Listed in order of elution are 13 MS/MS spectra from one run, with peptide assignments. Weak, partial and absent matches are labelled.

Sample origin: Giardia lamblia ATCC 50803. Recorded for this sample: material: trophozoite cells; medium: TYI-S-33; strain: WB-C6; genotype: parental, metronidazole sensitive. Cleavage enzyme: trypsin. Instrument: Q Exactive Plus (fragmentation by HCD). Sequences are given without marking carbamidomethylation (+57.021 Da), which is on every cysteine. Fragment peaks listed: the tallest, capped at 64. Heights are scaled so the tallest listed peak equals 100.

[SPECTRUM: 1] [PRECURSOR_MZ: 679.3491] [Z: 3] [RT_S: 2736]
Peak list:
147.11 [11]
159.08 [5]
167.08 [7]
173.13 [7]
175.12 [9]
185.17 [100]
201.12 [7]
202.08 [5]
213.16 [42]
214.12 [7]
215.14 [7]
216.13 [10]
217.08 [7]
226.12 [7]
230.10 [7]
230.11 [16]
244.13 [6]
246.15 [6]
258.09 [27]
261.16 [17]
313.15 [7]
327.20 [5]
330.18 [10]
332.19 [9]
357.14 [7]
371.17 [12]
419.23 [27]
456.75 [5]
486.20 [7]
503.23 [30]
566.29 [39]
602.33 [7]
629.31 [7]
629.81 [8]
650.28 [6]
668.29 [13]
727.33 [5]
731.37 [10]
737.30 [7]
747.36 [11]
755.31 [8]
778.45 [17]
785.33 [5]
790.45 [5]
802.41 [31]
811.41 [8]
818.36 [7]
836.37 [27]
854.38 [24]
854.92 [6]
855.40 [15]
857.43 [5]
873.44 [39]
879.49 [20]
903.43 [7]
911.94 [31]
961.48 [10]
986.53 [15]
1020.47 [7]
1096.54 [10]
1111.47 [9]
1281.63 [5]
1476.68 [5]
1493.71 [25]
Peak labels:
147.11 y1+
261.16 y2+
332.19 y3+
419.23 y4+
566.29 y5+
778.45 y7+
879.49 y8+
1096.54 y10+
1281.63 y12+
1493.71 y14+
747.36 y14++
811.41 y15++
854.92 y16++
911.94 y17++
961.48 y18++
213.16 b2+
327.20 b3+
244.13 y2-NH3+
1476.68 y14-NH3+
802.41 y15-H2O++
903.43 y17-NH3++
185.17 a2+
159.08 int SA
173.13 int TV-CO
201.12 int TV
202.08 int NS
214.12 int VN
216.13 int SK
330.18 int NSK
Peptide matches:
  IVNSKPDGQGCTVIFSANK isolated at M+1 - 0.99
Modifications: only the fixed ones | Monoisotopic mass: 2034.0204 Da | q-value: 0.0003

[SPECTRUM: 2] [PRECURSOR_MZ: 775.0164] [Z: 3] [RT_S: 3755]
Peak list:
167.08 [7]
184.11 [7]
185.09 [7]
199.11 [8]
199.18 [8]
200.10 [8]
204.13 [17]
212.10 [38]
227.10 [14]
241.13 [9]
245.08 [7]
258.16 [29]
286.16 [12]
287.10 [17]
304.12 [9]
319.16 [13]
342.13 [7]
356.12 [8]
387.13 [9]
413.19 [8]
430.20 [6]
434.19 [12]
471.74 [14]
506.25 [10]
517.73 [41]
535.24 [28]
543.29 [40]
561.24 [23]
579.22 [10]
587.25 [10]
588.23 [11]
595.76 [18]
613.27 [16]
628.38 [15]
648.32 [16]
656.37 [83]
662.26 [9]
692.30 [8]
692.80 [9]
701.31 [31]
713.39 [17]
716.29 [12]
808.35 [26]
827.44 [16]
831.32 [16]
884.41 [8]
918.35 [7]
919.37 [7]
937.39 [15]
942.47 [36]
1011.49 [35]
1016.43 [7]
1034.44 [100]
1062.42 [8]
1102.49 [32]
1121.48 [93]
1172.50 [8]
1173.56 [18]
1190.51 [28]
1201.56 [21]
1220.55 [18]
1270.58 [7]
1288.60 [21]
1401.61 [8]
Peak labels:
204.13 y2+
319.16 y3+
434.19 y4+
535.24 y5+
648.32 y6+
808.35 y7+
937.39 y8+
1034.44 y9+
517.73 y9++
1121.48 y10+
561.24 y10++
1220.55 y11+
430.20 b4+
543.29 b5+
656.37 b6+
713.39 b7+
827.44 b8+
942.47 b9+
471.74 b9++
1102.49 b10+
1201.56 b11+
1288.60 b12+
1016.43 y9-H2O+
1270.58 b12-H2O+
628.38 a6+
167.08 int SP-H2O
185.09 int SP
199.11 int PE-CO
227.10 int PE
287.10 int GND
387.13 int PEC
716.29 int PECLTD
Peptide matches:
  RDGTLIGNDCVSPECLTDDGK isolated at M+1 - 0.99
Modifications: only the fixed ones | Monoisotopic mass: 2321.0264 Da | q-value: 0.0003

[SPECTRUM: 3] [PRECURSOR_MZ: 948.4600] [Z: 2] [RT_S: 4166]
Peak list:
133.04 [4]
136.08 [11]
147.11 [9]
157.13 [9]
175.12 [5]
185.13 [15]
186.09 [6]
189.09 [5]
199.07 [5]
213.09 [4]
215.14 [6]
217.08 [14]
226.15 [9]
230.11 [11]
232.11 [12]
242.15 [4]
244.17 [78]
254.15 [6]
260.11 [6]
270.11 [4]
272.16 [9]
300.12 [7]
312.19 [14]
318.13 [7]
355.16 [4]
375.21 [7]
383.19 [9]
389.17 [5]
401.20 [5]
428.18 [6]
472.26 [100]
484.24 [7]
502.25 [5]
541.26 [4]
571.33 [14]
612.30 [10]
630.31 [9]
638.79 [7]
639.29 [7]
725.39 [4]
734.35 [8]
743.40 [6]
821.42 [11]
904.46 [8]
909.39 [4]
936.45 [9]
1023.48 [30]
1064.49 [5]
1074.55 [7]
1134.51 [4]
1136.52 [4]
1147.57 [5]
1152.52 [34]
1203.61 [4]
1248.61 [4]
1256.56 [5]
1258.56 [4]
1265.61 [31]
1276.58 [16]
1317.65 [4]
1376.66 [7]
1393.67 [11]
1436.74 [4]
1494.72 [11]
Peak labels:
147.11 y1+
244.17 y2+
375.21 y3+
472.26 y4+
571.33 y5+
821.42 y7+
936.45 y8+
1023.48 y9+
1152.52 y10+
1265.61 y11+
1393.67 y12+
1494.72 y13+
185.13 b2+
272.16 b3+
401.20 b4+
502.25 b5+
630.31 b6+
743.40 b7+
226.15 y2-H2O+
1134.51 y10-H2O+
1376.66 y12-NH3+
254.15 b3-H2O+
383.19 b4-H2O+
484.24 b5-H2O+
612.30 b6-H2O+
725.39 b7-H2O+
157.13 a2+
189.09 int SE-CO
199.07 int SE-H2O
217.08 int SE
230.11 int TQ
242.15 int QL
300.12 int SET-H2O
318.13 int SET
389.17 int ASET
136.08 Y immonium
Peptide matches:
  LASETQLESDSYVPMPK isolated at M+1 - 0.99
Modifications: none | Monoisotopic mass: 1893.9030 Da | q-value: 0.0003

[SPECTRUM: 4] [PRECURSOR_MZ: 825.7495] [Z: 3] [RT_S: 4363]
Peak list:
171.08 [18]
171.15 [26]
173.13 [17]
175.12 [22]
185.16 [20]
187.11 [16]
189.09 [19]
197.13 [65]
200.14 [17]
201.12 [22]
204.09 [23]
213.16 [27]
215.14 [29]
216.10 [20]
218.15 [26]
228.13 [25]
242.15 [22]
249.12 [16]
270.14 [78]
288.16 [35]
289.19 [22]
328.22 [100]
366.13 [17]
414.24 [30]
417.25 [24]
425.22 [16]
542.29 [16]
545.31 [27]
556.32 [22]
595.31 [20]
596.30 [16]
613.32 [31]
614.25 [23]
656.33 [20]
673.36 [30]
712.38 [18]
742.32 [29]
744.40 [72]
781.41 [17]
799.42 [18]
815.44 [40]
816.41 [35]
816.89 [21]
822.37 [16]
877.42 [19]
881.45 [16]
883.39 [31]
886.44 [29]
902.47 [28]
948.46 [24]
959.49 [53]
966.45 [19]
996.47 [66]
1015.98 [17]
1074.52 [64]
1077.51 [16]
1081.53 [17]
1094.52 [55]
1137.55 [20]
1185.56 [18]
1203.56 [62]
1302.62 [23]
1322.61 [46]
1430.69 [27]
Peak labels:
218.15 y2+
289.19 y3+
417.25 y4+
545.31 y5+
673.36 y6+
744.40 y7+
815.44 y8+
902.47 y9+
959.49 y10+
1074.52 y11+
1203.56 y12+
1302.62 y13+
1430.69 y15+
189.09 b2+
288.16 b3+
200.14 y2-H2O+
201.12 y2-NH3+
1185.56 y12-H2O+
171.08 b2-H2O+
270.14 b3-H2O+
613.32 b6-H2O+
712.38 b7-H2O+
799.42 b8-H2O+
185.16 int VL-CO
187.11 int VS
197.13 int LT-H2O
213.16 int VL
215.14 int LT
216.10 int GSA
228.13 int VQ
414.24 int VSVQ
Peptide matches:
  STVLTEVSVQGAVEDGSAAQQQAAK isolated at M+1 - 0.98
Modifications: none | Monoisotopic mass: 2473.2296 Da | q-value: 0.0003

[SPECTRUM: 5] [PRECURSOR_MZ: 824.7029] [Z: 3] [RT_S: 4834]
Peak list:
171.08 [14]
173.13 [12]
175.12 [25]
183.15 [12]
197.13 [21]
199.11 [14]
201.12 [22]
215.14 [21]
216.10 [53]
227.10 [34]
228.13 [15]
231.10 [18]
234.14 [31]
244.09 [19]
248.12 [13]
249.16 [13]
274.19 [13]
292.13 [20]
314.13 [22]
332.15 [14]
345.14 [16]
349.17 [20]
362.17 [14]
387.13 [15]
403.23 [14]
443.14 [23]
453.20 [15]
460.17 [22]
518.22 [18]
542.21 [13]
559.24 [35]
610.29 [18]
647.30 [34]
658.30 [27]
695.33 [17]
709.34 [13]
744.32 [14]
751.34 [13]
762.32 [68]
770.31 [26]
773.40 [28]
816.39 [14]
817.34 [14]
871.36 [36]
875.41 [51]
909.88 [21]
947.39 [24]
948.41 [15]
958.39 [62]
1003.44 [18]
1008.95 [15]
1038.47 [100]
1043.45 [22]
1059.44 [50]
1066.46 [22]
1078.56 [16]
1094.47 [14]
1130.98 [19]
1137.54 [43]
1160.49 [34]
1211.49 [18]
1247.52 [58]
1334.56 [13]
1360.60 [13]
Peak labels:
175.12 y1+
274.19 y2+
403.23 y3+
647.30 y5+
762.32 y6+
875.41 y7+
1038.47 y8+
1137.54 y9+
231.10 b2+
332.15 b3+
817.34 b7+
1334.56 b11+
744.32 y6-H2O+
314.13 b3-H2O+
387.13 int CPE
453.20 int PEPE
Peptide matches:
  TETVCPEPEYQVYLDEDEVR isolated at M+1 - 0.99
Modifications: only the fixed ones | Monoisotopic mass: 2470.0846 Da | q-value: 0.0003

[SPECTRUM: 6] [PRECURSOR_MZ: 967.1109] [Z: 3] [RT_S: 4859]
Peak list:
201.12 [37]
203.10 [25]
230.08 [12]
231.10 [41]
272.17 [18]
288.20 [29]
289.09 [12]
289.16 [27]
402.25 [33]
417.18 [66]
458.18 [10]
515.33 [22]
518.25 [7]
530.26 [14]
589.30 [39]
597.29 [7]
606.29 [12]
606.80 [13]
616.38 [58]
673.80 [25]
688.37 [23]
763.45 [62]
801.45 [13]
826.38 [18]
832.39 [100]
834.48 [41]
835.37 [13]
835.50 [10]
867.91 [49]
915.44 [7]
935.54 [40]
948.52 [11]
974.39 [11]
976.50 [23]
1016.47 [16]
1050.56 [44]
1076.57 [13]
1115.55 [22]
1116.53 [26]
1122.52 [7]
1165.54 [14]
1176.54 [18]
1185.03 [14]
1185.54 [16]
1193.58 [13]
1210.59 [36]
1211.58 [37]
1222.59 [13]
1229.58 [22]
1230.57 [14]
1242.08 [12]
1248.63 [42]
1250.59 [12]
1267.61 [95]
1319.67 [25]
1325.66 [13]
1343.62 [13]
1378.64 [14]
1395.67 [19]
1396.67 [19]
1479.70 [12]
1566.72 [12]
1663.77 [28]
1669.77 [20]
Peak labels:
289.16 y2+
402.25 y3+
515.33 y4+
616.38 y5+
763.45 y6+
834.48 y7+
935.54 y8+
1050.56 y9+
1210.59 y10+
1267.61 y11+
1395.67 y12+
1669.77 y14+
835.37 y14++
1185.03 y20++
231.10 b2+
417.18 b3+
530.26 b4+
1016.47 b8+
1115.55 b9+
1229.58 b10+
1343.62 b11+
1193.58 y10-NH3+
597.29 y10-NH3++
1250.59 y11-NH3+
1378.64 y12-NH3+
1176.54 y20-NH3++
1211.58 b10-H2O+
606.29 b10-H2O++
203.10 a2+
289.09 int CQ
1396.67 y12+ isotope
Peptide matches:
  TEWIQDKDVNNCQGCDTAFTLLNR isolated at M+1 - 0.99
Modifications: only the fixed ones | Monoisotopic mass: 2897.3072 Da | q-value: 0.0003

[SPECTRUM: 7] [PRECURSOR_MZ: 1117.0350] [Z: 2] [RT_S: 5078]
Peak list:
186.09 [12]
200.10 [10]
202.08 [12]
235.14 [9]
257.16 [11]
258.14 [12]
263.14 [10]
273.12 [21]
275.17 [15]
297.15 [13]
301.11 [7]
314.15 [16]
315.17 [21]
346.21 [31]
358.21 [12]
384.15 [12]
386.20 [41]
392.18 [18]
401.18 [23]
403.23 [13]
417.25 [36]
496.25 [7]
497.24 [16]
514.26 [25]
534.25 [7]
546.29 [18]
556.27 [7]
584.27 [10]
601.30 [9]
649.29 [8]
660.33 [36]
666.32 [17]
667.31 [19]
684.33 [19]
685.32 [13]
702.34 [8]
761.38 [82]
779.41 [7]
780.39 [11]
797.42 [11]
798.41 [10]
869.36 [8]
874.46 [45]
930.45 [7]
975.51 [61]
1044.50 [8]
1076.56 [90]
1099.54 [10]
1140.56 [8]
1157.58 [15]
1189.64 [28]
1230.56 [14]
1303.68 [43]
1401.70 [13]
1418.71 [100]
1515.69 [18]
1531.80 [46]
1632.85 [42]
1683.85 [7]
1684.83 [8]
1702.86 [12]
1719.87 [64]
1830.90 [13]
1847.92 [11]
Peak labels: none
Peptide matches: not identified

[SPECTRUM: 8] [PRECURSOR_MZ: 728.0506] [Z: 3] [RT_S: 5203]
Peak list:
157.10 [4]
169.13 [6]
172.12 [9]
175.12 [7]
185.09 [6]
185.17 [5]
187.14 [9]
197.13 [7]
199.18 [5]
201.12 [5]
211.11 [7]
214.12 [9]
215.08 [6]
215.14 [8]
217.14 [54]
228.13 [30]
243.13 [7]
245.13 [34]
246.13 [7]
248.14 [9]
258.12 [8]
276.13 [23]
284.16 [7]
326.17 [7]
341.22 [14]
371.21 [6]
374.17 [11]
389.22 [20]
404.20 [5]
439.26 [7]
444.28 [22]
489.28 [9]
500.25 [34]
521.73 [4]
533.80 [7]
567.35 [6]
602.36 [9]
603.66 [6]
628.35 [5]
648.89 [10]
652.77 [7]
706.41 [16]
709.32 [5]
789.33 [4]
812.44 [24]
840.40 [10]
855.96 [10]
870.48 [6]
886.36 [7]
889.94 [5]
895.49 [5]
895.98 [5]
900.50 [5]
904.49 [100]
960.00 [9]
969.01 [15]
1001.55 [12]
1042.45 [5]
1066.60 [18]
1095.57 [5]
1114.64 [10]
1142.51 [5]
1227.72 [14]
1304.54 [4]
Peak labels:
175.12 y1+
489.28 y4+
602.36 y5+
648.89 y12++
706.41 y13++
812.44 y15++
855.96 y16++
904.49 y17++
969.01 y18++
245.13 b2+
374.17 b3+
895.98 y17-NH3++
960.00 y18-H2O++
217.14 a2+
157.10 int VG
185.09 int PS
201.12 int TV
215.14 int LE-CO
228.13 int NL
243.13 int LE
341.22 int VGAI
Peptide matches:
  MLEPSPDDRPTVGAILSNLR isolated at M+1 - 0.90
Modifications: none | Monoisotopic mass: 2180.1260 Da | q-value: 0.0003

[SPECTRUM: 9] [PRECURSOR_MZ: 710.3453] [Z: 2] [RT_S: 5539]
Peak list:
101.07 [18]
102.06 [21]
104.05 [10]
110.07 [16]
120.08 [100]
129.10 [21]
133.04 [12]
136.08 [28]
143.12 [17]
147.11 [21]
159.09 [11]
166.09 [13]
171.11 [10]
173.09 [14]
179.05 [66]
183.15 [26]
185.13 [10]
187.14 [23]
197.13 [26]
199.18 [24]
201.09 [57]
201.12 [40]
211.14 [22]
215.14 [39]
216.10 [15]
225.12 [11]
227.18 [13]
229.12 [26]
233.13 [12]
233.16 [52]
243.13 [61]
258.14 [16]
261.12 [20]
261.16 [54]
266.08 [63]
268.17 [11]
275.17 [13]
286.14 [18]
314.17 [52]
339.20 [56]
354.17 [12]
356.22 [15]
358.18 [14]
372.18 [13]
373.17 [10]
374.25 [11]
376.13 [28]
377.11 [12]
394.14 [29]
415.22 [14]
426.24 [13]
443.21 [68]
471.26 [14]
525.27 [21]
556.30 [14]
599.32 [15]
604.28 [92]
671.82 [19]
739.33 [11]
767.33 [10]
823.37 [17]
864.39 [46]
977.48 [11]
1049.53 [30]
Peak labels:
179.05 y1+
266.08 y2+
394.14 y3+
604.28 y5+
767.33 y6+
864.39 y7+
977.48 y8+
201.09 b2+
314.17 b3+
443.21 b4+
556.30 b5+
376.13 y3-H2O+
377.11 y3-NH3+
173.09 a2+
415.22 a4+
339.20 int PIQ
354.17 int ELE-H2O
356.22 int LEI
358.18 int PYP
372.18 int ELE
471.26 int IPYP
599.32 int PYPIQ
101.07 Q immonium
102.06 E immonium
133.04 C(cam) immonium
136.08 Y immonium
Peptide matches:
  AELEIPYPIQSC - 0.99
Modifications: only the fixed ones | Monoisotopic mass: 1418.6752 Da | Precursor mass error: +0.6 ppm | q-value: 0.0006

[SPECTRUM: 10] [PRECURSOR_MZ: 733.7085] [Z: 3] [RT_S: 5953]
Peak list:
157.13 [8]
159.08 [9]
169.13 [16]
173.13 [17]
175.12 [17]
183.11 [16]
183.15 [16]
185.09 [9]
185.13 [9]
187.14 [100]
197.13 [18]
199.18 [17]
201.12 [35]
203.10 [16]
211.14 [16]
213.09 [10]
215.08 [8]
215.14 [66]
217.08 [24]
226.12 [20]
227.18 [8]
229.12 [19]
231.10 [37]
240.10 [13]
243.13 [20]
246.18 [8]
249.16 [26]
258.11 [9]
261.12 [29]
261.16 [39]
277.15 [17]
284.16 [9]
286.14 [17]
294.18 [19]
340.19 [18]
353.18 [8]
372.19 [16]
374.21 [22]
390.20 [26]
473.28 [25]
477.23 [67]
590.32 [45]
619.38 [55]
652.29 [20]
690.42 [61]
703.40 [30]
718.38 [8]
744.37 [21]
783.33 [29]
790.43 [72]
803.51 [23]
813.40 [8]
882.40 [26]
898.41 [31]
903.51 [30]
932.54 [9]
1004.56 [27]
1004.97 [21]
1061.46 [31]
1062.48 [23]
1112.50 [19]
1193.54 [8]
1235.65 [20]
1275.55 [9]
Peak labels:
246.18 y2+
619.38 y5+
690.42 y6+
803.51 y7+
932.54 y8+
1235.65 y11+
277.15 b2+
813.40 b7-H2O+
249.16 a2+
Peptide matches:
  YLQPLESMSSEELAPYIVK isolated at M+2 - 0.90
Modifications: none | Monoisotopic mass: 2196.1024 Da | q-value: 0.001

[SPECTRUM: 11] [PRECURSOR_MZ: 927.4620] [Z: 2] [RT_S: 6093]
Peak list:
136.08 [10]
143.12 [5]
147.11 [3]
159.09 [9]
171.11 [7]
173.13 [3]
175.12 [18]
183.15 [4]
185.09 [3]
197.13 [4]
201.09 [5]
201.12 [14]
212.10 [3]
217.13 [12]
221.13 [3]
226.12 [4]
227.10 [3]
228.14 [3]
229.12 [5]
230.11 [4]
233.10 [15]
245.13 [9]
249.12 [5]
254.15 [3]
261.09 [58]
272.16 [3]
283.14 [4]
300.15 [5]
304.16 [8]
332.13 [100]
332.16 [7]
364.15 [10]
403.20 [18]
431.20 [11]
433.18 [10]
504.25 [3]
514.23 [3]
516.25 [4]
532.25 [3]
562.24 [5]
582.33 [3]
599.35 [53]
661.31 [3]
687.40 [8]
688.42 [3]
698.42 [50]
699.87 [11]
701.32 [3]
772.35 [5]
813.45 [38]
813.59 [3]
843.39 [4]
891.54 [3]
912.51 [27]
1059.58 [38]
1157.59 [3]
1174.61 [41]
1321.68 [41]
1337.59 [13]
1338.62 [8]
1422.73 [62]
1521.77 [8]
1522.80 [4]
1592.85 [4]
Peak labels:
175.12 y1+
304.16 y2+
599.35 y5+
698.42 y6+
813.45 y7+
912.51 y8+
1059.58 y9+
1174.61 y10+
1321.68 y11+
1422.73 y12+
1521.77 y13+
1592.85 y14+
261.09 b2+
332.13 b3+
431.20 b4+
532.25 b5+
582.33 y5-NH3+
1157.59 y10-NH3+
514.23 b5-H2O+
661.31 b6-H2O+
233.10 a2+
504.25 a5+
143.12 int AV-CO
171.11 int AV
173.13 int VT-CO
197.13 int VP
201.09 int EA
201.12 int VT
221.13 int TF-CO
229.12 int VE
249.12 int TF
254.15 int AVT-H2O
272.16 int AVT
300.15 int EAV
364.15 int TFD
Peptide matches:
  MEAVTFDFVDVPVVER isolated at M+1 - 0.99
Modifications: none | Monoisotopic mass: 1851.9077 Da | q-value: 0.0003

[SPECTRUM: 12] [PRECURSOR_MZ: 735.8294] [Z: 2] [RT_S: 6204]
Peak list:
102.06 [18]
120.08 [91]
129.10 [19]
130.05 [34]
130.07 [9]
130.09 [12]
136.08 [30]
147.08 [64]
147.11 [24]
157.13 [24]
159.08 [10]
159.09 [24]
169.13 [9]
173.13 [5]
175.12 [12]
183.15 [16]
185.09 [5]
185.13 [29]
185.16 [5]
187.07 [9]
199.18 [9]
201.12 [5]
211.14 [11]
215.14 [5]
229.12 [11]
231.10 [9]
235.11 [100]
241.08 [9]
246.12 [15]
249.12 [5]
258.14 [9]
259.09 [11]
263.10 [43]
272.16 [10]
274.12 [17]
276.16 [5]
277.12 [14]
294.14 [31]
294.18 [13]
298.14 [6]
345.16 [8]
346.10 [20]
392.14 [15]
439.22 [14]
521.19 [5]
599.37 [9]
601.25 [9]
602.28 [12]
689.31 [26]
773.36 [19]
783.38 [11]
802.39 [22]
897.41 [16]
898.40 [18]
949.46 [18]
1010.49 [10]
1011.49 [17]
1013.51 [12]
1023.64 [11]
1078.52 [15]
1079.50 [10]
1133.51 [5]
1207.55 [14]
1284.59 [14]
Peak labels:
147.11 y1+
276.16 y2+
439.22 y3+
602.28 y4+
689.31 y5+
345.16 y5++
802.39 y6+
949.46 y7+
1078.52 y8+
1207.55 y9+
263.10 b2+
392.14 b3+
521.19 b4+
129.10 y1-H2O+
130.09 y1-NH3+
258.14 y2-H2O+
235.11 a2+
173.13 int LS-CO
201.12 int LS
231.10 int EE-CO
241.08 int EE-H2O
249.12 int FE-CO
259.09 int EE
277.12 int FE
102.06 E immonium
120.08 F immonium
136.08 Y immonium
Peptide matches:
  DFEEFLSYYEK isolated at M+1 - 0.99
Modifications: none | Monoisotopic mass: 1468.6398 Da | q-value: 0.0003

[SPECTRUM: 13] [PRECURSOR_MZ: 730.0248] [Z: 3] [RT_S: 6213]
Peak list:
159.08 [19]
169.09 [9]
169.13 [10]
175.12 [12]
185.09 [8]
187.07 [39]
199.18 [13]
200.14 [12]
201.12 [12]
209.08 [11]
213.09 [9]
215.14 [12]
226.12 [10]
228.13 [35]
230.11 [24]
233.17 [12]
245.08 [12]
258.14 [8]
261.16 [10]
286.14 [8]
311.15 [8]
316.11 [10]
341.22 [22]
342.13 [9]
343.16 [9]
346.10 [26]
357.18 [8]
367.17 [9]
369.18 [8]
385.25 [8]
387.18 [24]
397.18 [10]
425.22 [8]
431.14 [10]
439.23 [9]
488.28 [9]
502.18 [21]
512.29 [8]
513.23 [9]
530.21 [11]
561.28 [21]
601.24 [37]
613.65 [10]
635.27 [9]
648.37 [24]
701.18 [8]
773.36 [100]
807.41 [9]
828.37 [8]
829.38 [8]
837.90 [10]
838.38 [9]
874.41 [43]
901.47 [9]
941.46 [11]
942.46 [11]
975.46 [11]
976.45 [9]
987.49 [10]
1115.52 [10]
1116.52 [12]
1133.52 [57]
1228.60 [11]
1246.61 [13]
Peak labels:
175.12 y1+
561.28 y4+
773.36 y6+
387.18 y6++
874.41 y7+
975.46 y8+
1133.52 y10+
1246.61 y11+
187.07 b2+
316.11 b3+
431.14 b4+
502.18 b5+
601.24 b6+
828.37 b8+
941.46 b9+
1115.52 y10-H2O+
1116.52 y10-NH3+
1228.60 y11-H2O+
159.08 a2+
185.09 int PD-CO
200.14 int VQ-CO
213.09 int PD
228.13 int VQ
245.08 int DE
286.14 int DAV
341.22 int VQL
342.13 int PDE
942.46 b9+ isotope
Peptide matches:
  ADEDAVVQLLGTTTPDEWAR isolated at M+1 - 0.99
Modifications: none | Monoisotopic mass: 2186.0491 Da | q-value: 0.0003